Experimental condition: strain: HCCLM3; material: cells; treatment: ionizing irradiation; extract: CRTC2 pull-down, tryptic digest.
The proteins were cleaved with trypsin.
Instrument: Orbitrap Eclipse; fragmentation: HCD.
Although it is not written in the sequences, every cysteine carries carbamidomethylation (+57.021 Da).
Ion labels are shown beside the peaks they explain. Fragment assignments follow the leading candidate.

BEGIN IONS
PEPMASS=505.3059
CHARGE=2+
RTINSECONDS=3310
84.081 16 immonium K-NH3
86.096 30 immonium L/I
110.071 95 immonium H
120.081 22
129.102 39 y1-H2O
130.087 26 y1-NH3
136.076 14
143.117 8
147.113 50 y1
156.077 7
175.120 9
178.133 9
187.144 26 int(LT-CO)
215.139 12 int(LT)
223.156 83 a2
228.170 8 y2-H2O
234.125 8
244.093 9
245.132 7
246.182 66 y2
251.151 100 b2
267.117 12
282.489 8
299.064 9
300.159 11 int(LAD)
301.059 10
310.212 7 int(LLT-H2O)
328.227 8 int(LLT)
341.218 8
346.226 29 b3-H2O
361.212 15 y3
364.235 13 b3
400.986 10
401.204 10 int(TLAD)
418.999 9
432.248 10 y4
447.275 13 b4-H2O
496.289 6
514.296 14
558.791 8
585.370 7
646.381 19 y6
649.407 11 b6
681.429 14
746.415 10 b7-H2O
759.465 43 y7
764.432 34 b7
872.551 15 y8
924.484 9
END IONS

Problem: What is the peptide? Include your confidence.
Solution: HLLTLADVK (0.99)

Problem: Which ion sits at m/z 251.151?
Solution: The peak at m/z 251.151 is assigned to b2, which represents the first 2 residues (HL), charge 1+.

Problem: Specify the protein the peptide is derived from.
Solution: E3 ubiquitin-protein ligase RNF213 (RNF213, Q63HN8), residues 1050 to 1058.

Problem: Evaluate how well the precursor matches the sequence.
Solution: m/z calculated: 505.3057. Resulting error: +0.5 ppm.

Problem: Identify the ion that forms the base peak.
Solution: The ion b2 accounts for m/z 251.151: the first 2 residues (HL), charge 1+.